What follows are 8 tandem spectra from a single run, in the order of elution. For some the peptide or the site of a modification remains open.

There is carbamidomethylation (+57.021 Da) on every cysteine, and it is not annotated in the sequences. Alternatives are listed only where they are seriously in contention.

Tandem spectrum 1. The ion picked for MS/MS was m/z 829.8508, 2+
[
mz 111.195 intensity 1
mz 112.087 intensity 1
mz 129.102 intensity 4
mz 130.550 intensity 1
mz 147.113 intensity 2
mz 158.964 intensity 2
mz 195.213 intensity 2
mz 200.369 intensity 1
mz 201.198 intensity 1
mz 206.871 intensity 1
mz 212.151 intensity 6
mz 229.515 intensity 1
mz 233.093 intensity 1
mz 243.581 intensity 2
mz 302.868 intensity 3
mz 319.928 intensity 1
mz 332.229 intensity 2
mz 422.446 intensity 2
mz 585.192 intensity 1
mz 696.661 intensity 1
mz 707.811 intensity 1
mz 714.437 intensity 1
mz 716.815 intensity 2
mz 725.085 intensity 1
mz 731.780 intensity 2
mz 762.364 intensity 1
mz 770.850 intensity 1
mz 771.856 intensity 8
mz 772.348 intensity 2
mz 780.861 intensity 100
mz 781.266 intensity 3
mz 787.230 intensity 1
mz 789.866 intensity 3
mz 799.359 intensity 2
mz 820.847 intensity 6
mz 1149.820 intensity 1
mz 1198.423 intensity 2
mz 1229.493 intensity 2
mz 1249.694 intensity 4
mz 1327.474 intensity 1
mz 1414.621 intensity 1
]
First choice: RVESEES[Phospho]GDEEGKK
Probability correct: 0.55
Other possibilities: RVES[Phospho]EESGDEEGKK - 0.35
Protein's organism: Homo sapiens
Annotated peaks, taking the likeliest candidate: 780.861: prec-H3PO4 2+ | 820.847: prec-H2O 2+ | 129.102: y1-H2O | 799.359: b7-H3PO4 | 1229.493: b11-H3PO4 | 332.229: y3 | 147.113: y1 | 1198.423: b10 | 762.364: y7 | 707.811: b13-H3PO4 2+ | 1327.474: b11 | 112.087: Imm-R-NH3 | 1414.621: b13-H3PO4

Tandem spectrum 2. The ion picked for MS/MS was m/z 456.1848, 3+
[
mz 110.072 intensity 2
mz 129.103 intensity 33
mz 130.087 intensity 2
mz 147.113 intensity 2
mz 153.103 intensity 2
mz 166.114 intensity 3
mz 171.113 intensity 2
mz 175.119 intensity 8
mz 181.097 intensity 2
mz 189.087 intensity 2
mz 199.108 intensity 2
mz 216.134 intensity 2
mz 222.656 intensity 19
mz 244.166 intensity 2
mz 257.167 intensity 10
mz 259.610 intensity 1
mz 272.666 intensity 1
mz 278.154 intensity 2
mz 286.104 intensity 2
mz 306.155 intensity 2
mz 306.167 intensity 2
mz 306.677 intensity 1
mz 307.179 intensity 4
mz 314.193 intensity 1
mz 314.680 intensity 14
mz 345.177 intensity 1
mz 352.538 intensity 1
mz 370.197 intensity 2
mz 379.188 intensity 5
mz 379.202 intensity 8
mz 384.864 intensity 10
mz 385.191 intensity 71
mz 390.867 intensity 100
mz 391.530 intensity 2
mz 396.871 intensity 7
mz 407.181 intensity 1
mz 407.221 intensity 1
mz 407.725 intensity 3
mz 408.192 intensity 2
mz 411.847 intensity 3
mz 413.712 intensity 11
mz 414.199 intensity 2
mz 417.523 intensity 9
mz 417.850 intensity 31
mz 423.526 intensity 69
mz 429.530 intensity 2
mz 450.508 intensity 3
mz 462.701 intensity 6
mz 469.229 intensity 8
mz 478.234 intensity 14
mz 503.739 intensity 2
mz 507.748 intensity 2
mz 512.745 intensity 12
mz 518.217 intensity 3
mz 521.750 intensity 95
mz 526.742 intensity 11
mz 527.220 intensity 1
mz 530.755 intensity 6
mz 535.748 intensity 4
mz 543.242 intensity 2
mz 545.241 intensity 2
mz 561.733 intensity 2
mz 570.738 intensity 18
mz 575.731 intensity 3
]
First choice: KSES[Phospho]EDS[Phospho]IRR
Probability correct: 0.99
Precursor error: -0.1 ppm
Annotated peaks: 423.526: prec-H3PO4 3+ | 222.656: y3 2+ | 570.738: y9-H3PO4 2+ | 314.680: y5-H3PO4 2+ | 257.167: y4-H3PO4 2+ | 175.119: y1 | 379.202: y6-H3PO4 2+ | 462.701: y7-H3PO4 2+ | 450.508: prec-NH3 3+ | 166.114: y2 2+ | 306.155: y4 2+ | 414.199: b4-H3PO4 | 543.242: b5-H3PO4 | 216.134: b2 | 199.108: b2-NH3 | 527.220: y8-H3PO4 2+ | 345.177: b3 | 314.193: y2-NH3

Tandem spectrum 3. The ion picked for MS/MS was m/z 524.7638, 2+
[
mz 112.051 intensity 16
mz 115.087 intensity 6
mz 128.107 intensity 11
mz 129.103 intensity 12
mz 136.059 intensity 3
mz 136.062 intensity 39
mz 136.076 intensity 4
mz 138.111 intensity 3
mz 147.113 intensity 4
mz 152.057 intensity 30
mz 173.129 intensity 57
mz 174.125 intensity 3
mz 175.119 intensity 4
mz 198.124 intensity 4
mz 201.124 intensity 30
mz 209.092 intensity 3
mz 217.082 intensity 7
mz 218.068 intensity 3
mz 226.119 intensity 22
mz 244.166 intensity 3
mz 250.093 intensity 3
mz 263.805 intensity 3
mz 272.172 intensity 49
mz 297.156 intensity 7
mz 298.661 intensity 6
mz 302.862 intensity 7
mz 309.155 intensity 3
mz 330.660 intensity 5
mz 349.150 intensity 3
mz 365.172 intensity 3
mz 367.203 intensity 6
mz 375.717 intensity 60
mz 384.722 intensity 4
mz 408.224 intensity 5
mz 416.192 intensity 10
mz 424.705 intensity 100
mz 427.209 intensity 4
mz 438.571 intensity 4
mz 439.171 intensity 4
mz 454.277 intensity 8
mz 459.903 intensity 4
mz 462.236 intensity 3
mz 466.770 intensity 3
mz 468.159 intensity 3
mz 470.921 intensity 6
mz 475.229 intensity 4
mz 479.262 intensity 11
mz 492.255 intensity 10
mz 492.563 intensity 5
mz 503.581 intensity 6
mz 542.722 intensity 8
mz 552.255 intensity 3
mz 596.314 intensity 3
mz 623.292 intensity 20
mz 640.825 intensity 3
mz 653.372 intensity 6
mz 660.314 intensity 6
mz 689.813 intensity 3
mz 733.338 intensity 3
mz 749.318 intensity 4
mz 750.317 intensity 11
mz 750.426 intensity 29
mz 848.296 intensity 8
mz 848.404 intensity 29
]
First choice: VTPQAIS[Phospho]PR
Probability correct: 0.99
Precursor error: +1.6 ppm
Protein's organism: Homo sapiens
Annotated peaks: 424.705: y7 2+ | 375.717: y7-H3PO4 2+ | 173.129: a2 | 272.172: y2 | 201.124: b2 | 848.404: y7 | 750.426: y7-H3PO4 | 226.119: PQ internal | 623.292: y5 | 479.262: b5-H2O | 416.192: y7-NH3 2+ | 454.277: y4-H3PO4 | 297.156: PQA internal | 653.372: y6-H3PO4 | 408.224: b4-H2O | 198.124: PQ-CO internal | 175.119: y1 | 439.171: y3 | 475.229: y8 2+ | 552.255: y4 | 733.338: y6-H2O

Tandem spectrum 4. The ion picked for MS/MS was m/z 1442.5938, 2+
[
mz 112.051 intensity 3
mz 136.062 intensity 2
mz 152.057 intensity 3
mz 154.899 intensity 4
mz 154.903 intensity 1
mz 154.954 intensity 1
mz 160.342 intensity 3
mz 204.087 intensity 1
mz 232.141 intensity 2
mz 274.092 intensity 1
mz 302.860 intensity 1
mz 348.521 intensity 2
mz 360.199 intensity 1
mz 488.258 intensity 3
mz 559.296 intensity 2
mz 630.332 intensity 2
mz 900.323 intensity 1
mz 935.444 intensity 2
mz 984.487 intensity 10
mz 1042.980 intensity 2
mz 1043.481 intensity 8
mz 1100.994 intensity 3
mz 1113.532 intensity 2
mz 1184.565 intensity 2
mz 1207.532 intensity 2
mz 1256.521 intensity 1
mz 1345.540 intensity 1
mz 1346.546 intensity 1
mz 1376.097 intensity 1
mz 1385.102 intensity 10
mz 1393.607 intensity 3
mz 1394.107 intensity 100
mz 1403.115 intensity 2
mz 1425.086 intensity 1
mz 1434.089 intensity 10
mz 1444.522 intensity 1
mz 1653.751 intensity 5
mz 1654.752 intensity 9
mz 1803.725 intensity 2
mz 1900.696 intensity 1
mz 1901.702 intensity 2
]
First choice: [Acetyl]-TTES[Phospho]GSDSESKPDQEAEPQEAAGAQGR
Probability correct: 0.25
Other possibilities: [Acetyl]-TTESGS[Phospho]DSESKPDQEAEPQEAAGAQGR - 0.25; [Acetyl]-T[Phospho]TESGSDSESKPDQEAEPQEAAGAQGR - 0.15; [Acetyl]-TT[Phospho]ESGSDSESKPDQEAEPQEAAGAQGR - 0.15; something unlisted - 0.20
Protein's organism: Homo sapiens
Annotated peaks, taking the likeliest candidate: 984.487: y10 | 1434.089: prec-NH3 2+ | 1654.752: y16 iso1 | 1653.751: y16 | 488.258: y5 | 1393.607: prec-H3PO4 2+ | 630.332: y7 | 1184.565: y12 | 1901.702: b17 iso1 | 559.296: y6 | 232.141: y2 | 1042.980: y20 2+ | 1113.532: y11 | 1346.546: b13-H3PO4 iso1 | 360.199: y3 | 1345.540: b13-H3PO4 | 1900.696: b17

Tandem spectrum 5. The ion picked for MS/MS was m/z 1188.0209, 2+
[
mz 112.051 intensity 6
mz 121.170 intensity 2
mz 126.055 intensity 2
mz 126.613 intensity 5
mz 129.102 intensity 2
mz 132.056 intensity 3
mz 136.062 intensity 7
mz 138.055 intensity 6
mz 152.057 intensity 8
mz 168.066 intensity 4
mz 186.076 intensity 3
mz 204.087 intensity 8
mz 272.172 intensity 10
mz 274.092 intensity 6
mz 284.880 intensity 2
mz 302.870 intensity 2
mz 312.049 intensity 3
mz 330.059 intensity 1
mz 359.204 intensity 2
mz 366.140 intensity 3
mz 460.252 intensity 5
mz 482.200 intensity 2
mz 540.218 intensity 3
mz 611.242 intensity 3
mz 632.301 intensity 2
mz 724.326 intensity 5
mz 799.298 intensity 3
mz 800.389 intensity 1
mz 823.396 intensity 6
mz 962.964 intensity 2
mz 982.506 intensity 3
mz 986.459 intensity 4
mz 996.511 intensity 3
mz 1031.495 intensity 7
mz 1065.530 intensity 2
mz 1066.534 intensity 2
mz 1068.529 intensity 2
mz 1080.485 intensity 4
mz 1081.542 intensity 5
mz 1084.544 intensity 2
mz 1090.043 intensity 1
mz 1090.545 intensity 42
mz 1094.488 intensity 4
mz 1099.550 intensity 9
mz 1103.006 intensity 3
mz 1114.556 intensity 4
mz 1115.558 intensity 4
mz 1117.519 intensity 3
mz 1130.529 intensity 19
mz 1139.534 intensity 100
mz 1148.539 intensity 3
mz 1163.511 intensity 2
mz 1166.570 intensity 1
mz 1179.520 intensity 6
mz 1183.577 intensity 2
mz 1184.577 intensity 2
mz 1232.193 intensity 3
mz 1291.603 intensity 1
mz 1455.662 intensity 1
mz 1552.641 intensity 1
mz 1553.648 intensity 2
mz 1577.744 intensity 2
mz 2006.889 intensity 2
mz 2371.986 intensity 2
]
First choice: TDHGAEIVYKS[Phospho]PVVS[Phospho]GDTSPR
Probability correct: 0.98
Precursor error: +1.2 ppm
Protein's organism: Homo sapiens
Annotated peaks: 272.172: y2 | 823.396: b8 | 460.252: y4 | 724.326: b7 | 1115.558: b10 iso1 | 986.459: b9 | 1094.488: y10 | 1114.556: b10 | 996.511: y10-H3PO4 | 799.298: y7 | 611.242: b6 | 1184.577: b11-H3PO4 iso1 | 1163.511: y11-H3PO4 | 1553.648: y13 iso1 | 1183.577: b11-H3PO4 | 482.200: b5 | 359.204: y3 | 632.301: y6 | 1552.641: y13 | 800.389: y8-H3PO4 | 1291.603: y12-H3PO4

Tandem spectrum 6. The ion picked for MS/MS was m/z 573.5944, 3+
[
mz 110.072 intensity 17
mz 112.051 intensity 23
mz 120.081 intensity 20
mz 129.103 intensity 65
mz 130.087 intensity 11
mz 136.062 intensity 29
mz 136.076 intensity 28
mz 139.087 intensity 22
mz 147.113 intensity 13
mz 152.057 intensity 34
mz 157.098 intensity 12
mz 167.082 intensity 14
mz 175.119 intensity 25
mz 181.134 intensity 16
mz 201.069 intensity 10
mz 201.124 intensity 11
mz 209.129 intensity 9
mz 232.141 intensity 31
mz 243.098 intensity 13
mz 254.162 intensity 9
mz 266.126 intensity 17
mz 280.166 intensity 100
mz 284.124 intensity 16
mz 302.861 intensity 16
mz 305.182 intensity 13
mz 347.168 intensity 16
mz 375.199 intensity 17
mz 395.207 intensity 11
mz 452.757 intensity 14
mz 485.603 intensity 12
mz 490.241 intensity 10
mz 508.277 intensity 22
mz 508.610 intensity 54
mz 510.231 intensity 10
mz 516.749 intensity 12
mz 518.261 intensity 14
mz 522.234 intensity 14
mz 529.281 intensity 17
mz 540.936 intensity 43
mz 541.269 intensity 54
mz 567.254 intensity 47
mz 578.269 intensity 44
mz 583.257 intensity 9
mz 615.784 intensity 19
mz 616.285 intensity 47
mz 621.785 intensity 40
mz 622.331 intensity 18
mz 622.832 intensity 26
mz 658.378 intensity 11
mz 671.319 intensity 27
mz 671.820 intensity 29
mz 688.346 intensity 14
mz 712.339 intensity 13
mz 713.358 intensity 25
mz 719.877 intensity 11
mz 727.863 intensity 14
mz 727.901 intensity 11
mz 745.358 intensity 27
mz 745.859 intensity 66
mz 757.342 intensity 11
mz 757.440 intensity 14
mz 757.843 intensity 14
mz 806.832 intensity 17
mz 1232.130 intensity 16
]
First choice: S[Phospho]PLVSPSKS[Phospho]LEEGTK
Probability correct: 0.70
Other possibilities: S[Phospho]PLVSPS[Phospho]KSLEEGTK - 0.20
Protein's organism: Homo sapiens
Annotated peaks, taking the likeliest candidate: 280.166: b3-H3PO4 | 129.103: y1-H2O | 541.269: prec-H3PO4 3+ iso1 | 578.269: y10 2+ | 540.936: prec-H3PO4 3+ | 621.785: y11 2+ | 671.820: y12 2+ iso1 | 671.319: y12 2+ | 622.832: y12-H3PO4 2+ iso1 | 622.331: y12-H3PO4 2+ | 529.281: y10-H3PO4 2+ | 727.863: y13 2+ | 167.082: b2-H3PO4 | 147.113: y1 | 305.182: y3 | 130.087: y1-NH3

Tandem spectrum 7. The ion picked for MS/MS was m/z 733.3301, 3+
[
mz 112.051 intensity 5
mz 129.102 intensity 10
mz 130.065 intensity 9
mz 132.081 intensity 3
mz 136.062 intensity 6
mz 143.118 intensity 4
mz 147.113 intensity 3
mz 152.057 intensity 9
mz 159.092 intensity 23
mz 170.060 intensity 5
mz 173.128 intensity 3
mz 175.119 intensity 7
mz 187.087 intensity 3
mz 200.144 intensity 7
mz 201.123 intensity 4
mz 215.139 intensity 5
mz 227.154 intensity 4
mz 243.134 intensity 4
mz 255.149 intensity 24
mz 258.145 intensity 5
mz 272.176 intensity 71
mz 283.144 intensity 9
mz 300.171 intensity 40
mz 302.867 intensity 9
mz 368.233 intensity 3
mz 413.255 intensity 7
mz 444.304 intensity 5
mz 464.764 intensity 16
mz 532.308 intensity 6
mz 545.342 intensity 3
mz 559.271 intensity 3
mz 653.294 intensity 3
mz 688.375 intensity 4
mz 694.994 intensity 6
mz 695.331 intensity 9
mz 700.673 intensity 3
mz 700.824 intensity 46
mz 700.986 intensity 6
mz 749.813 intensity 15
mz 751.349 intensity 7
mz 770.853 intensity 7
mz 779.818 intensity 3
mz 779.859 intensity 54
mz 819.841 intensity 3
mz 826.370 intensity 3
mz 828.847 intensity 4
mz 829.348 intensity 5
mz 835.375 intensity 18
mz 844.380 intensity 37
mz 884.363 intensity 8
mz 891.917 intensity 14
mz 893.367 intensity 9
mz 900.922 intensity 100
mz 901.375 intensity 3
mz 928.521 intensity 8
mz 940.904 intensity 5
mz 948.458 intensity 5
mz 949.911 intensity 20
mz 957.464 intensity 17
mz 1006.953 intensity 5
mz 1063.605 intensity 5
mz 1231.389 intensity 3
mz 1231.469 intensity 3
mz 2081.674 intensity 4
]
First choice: WLLEGTPSSAS[Phospho]EGDEDLRR
Probability correct: 0.45
Other possibilities: WLLEGTPSS[Phospho]ASEGDEDLRR - 0.25; WLLEGTPS[Phospho]SASEGDEDLRR - 0.25
Protein's organism: Homo sapiens
Annotated peaks, taking the likeliest candidate: 900.922: y17-H3PO4 2+ | 272.176: a2 | 779.859: y15-H3PO4 2+ | 700.824: y13-H3PO4 2+ | 300.171: b2 | 844.380: y16-H3PO4 2+ | 159.092: Imm-W | 949.911: y17 2+ | 957.464: y18-H3PO4 2+ | 749.813: y13 2+ | 893.367: y16 2+ | 884.363: y16-H2O 2+ | 175.119: y1 | 751.349: y14-H3PO4 2+ | 413.255: b3 | 215.139: LE-CO internal | 829.348: y15 2+ iso1 | 444.304: y3 | 940.904: y17-H2O 2+ | 828.847: y15 2+ | 243.134: LE internal | 688.375: y5 | 700.673: prec-H3PO4 3+ | 819.841: y15-H2O 2+

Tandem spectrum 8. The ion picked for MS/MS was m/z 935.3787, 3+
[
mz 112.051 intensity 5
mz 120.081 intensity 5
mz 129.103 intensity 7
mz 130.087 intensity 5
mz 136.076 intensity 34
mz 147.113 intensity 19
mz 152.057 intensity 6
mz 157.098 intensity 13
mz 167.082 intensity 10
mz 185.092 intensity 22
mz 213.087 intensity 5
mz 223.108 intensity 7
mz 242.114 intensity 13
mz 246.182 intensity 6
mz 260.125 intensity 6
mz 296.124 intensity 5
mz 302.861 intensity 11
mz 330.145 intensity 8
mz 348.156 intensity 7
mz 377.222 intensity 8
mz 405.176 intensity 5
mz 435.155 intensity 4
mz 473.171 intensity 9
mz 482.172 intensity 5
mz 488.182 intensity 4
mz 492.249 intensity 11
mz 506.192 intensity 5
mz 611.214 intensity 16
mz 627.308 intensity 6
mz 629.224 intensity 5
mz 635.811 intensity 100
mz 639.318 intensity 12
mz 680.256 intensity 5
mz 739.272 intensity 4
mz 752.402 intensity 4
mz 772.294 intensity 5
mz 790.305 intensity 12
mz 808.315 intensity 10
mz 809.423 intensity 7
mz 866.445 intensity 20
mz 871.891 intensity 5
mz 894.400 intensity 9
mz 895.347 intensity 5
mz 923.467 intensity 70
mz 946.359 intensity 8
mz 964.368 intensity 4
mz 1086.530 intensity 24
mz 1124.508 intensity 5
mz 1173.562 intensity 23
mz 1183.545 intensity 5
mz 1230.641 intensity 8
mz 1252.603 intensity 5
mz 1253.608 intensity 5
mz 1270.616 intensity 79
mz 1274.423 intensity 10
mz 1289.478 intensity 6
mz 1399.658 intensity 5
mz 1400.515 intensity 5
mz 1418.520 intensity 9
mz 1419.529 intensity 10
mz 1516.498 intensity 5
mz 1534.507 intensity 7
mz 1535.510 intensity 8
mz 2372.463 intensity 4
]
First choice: ASTMDSSGASS[Phospho]PDMEPSYGGGLFDMVK
Probability correct: 0.95
Precursor error: +2.8 ppm
Protein's organism: Homo sapiens
Annotated peaks: 635.811: y12 2+ | 1270.616: y12 | 923.467: y9 | 136.076: Imm-Y | 1086.530: y10 | 1173.562: y11 | 185.092: PS internal | 866.445: y8 | 147.113: y1 | 242.114: b3-H2O | 157.098: PS-CO internal | 790.305: b9-H2O | 639.318: y5 | 492.249: y4 | 167.082: PS-H2O internal | 808.315: b9 | 1274.423: b13 | 473.171: PDME internal | 377.222: y3 | 1535.510: b15 iso1 | 330.145: PSY-H2O internal | 809.423: y7 | 348.156: PSY internal | 1534.507: b15 | 129.103: y1-H2O | 260.125: b3 | 246.182: y2 | 1399.658: y13 | 895.347: b10 | 1253.608: y12-H2O iso1 | 506.192: b5 | 120.081: Imm-F | 1516.498: b15-H2O | 871.891: y16 2+ | 213.087: PD internal | 130.087: y1-NH3 | 405.176: PSYG internal | 680.256: b7 | 1252.603: y12-H2O | 964.368: b11-H3PO4 | 752.402: y6 | 488.182: b5-H2O | 435.155: STMD internal

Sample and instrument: Derived from Homo sapiens. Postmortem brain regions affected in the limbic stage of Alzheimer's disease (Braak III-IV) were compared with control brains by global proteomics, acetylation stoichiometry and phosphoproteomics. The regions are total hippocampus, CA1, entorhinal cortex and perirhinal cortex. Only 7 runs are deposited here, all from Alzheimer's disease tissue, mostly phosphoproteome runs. Sample details: material: brain tissue, entorhinal cortex; clinical group: Alzheimer's disease (Braak stage III-IV); extract: Fe(III)-IMAC phosphopeptide enrichment. Digest: trypsin. Instrument: Q Exactive HF, HCD.